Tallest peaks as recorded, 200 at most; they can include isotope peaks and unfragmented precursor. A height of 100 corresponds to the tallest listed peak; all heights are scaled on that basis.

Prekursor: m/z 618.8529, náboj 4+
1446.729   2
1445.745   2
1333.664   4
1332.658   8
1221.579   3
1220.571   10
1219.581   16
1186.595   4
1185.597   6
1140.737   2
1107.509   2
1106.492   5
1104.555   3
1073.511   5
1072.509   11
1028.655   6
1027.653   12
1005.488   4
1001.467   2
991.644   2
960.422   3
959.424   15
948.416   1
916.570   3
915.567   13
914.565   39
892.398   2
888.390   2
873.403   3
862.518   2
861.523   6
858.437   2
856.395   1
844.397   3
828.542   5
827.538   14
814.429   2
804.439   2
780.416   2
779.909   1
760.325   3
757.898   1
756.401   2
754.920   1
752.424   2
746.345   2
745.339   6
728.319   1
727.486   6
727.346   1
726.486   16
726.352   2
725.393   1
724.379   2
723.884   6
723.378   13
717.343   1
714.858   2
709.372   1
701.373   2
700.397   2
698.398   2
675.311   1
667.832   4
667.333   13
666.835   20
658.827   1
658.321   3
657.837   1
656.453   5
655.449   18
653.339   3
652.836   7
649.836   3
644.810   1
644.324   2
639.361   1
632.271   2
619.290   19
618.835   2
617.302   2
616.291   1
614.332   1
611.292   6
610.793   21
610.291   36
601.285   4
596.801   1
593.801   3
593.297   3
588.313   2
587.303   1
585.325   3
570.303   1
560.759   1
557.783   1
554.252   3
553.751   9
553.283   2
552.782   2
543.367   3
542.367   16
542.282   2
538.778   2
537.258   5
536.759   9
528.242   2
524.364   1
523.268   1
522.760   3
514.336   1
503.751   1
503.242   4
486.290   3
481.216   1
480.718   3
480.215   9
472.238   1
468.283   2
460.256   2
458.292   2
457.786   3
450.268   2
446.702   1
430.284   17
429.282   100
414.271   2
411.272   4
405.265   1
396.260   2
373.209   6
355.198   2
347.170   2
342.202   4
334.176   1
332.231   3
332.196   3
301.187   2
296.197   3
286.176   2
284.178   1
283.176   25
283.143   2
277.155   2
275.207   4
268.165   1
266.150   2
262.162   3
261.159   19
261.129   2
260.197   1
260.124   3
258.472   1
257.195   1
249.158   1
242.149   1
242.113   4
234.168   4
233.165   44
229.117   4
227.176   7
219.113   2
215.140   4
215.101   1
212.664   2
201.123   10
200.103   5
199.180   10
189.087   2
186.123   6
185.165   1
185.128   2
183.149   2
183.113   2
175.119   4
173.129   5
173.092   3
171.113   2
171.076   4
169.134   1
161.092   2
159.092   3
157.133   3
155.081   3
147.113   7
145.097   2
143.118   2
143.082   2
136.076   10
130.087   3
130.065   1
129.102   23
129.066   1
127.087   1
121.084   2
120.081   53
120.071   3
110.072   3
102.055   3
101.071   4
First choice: LFAQQC(+57.02)KEVDILISTALIPGKK
Confidence in the match: 99%
PTMs: carbamidomethylation on C6
Monoisotopic mass: 2471.3822 Da
Explained intensity: 72%
Cleavages seen: 18 of 21
Protein: NAD(P) transhydrogenase, mitochondrial (Nnt, Q61941)
Position in protein: 303-324
Protein's organism: Mus musculus
Annotation:
immonium Q	101.071
immonium E	102.055
immonium F	120.081
immonium F M+1	121.084
int PG-CO	127.087
y1-H2O	129.102
y1-NH3	130.087
int TA-CO	145.097
y1	147.113
int PG	155.081
int AL-CO	157.133
int ST-CO	161.092
int ST-H2O	171.076
int TA	173.092
int IS-CO	173.129
int IS-H2O	183.113
int AL	185.128
int GK	186.123
int ST	189.087
int IL-CO	199.180
int AQ	200.103
int IS	201.123
int VD	215.101
int FA	219.113
int IL	227.176
int EV	229.117
a2	233.165
a2 M+1	234.168
int STA-H2O	242.113
y2-H2O	257.195
int STA	260.124
b2	261.159
b2 M+1	262.162
int IPG	268.165
y2	275.207
int PGK	283.176
int PGK M+1	284.178
int TAL	286.176
b3	332.196
y3	332.231
int DIL	342.202
int FAQ	347.170
int ISTA	373.209
int IPGK	396.260
y8-H2O(2+)	405.265
y4-H2O	411.272
y8(2+)	414.271
y4	429.282
y4 M+1	430.284
y9(2+)	457.786
y9(2+) M+1	458.292
b4	460.256
int KEVD	472.238
b8(2+)	503.242
y10(2+)	514.336
y5	542.367
y5 M+1	543.367
b9(2+)	552.782
b9(2+) M+1	553.283
b5-H2O	570.303
b5	588.313
b10-H2O(2+)	601.285
b10(2+)	610.291
b10(2+) M+1	610.793
b10(2+) M+2	611.292
y6	655.449
y6 M+1	656.453
b11-H2O(2+)	657.837
b11-NH3(2+)	658.321
b11-NH3(2+) M+1	658.827
b11(2+)	666.835
b11(2+) M+1	667.333
b11(2+) M+2	667.832
b12-NH3(2+)	714.858
b12(2+)	723.378
b12(2+) M+1	723.884
b12(2+) M+2	724.379
y7	726.486
y7 M+1	727.486
b13(2+)	779.909
b13(2+) M+1	780.416
b14-H2O(2+)	814.429
y8	827.538
y8 M+1	828.542
b7-H2O	858.437
y9	914.565
y9 M+1	915.567
y9 M+2	916.570
b8	1005.488
y10	1027.653
y10 M+1	1028.655
b9	1104.555
y11	1140.737
b10	1219.581
b11	1332.658
b11 M+1	1333.664
b12	1445.745

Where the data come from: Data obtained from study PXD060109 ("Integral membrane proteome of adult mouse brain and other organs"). Material from Mus musculus was analysed. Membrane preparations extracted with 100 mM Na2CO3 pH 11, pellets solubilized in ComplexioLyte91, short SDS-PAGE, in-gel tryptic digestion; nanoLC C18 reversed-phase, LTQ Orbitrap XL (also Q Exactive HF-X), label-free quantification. Experimental condition: genotype: wild type; material: heart; extract: integral membrane fraction (carbonate-extracted); time: adult. Proteins were proteolysed with trypsin.